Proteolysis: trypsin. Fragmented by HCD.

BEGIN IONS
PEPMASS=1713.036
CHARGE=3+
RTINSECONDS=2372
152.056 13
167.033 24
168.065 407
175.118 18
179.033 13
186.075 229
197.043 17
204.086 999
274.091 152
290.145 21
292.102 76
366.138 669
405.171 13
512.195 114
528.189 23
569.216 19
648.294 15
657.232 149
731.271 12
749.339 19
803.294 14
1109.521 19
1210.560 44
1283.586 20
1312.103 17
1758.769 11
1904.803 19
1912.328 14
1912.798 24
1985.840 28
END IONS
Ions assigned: {"204.086": "HexNAc oxonium", "366.138": "HexHexNAc oxonium", "168.065": "HexNAc-2H2O oxonium", "186.075": "HexNAc-H2O oxonium", "274.091": "NeuAc-H2O oxonium", "657.232": "HexHexNAcNeuAc oxonium", "512.195": "HexHexNAcFuc oxonium", "292.102": "NeuAc oxonium", "1210.560": "Y1^2", "528.189": "Hex2HexNAc oxonium", "290.145": "y2", "1283.586": "Y1+Fuc^2", "749.339": "y7", "175.118": "y1", "1312.103": "Y2^2", "648.294": "y6", "405.171": "y3"}
ID: SLGSGGSVSQLFSN[Glycan:HexNAc6Hex6Fuc1NeuAc2]FTGSVDDR with an M+1 precursor (very likely, 90%)
Theoretical neutral mass: 5135.0765 Da; Cleavages seen: 5 of 21; Observed mass: 5136.086 Da (M+1 peak); Order taken from the database: S1-F15, G17-V19